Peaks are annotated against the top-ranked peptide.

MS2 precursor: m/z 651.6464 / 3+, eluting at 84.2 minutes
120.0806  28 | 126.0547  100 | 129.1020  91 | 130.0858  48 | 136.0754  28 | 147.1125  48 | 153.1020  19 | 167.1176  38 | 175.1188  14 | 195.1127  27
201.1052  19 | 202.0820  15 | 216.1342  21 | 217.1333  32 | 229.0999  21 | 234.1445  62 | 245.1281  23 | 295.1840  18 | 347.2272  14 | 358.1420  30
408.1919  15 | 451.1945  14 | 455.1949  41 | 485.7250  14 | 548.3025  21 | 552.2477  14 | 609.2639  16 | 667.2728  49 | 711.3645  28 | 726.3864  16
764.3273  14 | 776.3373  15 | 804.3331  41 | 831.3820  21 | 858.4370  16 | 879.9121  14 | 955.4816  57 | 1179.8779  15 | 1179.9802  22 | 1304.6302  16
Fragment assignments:
147.1125	y1+
234.1445	y2+
347.2272	y3+
548.3025	y5+
711.3645	y6+
858.4370	y7+
955.4816	y8+
1304.6302	y11+
831.3820	y14++
879.9121	y15++
195.1127	b2+
129.1020	y1-H2O+
130.0858	y1-NH3+
216.1342	y2-H2O+
167.1176	a2+
201.1052	int(PM-CO)
202.0820	int(SN)
217.1333	int(PF-CO)
229.0999	int(PM)
245.1281	int(PF)
358.1420	int(PME)
408.1919	int(PFY)
455.1949	int(PPME)
552.2477	int(PPPME)
609.2639	int(PFYSN)
667.2728	int(PPMEPD)
120.0806	F immonium
136.0754	Y immonium
Peptide call: PPPPMEPDHPFYSNISK
Confidence: 99%
PTMs: none
Elemental formula: C90H129N21O26S
Calculated mass: 1951.9138 Da
Bonds covered: 10 of 16
Cleavage: one end was not made by the enzyme
Residues whose order the peaks leave open: P4-E6, P7-H9, S13-N14

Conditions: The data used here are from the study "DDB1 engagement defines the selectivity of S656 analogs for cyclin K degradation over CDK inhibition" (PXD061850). Origin (species): Homo sapiens. Sample conditions: strain: OCI-AML5; material: cells. Digested with trypsin. Recorded with HCD fragmentation (instrument: Q Exactive HF).